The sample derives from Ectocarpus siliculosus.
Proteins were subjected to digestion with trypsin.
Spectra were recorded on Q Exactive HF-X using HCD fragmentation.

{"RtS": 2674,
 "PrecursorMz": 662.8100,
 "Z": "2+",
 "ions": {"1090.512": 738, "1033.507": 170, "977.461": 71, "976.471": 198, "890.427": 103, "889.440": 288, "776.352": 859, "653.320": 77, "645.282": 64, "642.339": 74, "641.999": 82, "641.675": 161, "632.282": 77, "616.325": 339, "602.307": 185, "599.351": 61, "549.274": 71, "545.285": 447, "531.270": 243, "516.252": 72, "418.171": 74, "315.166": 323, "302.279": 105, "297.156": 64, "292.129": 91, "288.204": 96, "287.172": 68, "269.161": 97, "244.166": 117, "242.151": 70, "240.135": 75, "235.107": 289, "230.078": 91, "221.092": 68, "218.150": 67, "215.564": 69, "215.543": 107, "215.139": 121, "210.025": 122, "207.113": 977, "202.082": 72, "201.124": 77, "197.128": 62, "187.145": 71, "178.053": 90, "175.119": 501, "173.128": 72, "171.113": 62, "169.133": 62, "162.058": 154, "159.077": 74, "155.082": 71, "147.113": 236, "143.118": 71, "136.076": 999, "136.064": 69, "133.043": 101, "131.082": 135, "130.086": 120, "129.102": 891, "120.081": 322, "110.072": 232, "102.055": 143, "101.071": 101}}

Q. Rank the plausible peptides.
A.
1) AYGGSLC(+57.02)APC(+57.02)VR(+14.02)	99%

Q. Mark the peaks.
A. 288.20 = y2 | 545.29 = y4 | 616.33 = y5 | 776.35 = y6 | 889.44 = y7 | 976.47 = y8 | 1090.51 = y10 | 235.11 = b2 | 292.13 = b3 | 549.27 = b6 | 418.17 = b5-H2O | 207.11 = a2 | 173.13 = internal SL-CO | 201.12 = internal SL | 202.08 = internal GGS | 221.09 = internal YG | 315.17 = internal GGSL | 133.04 = immonium C(cam) | 136.08 = immonium Y

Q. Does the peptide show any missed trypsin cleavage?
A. Count: 0.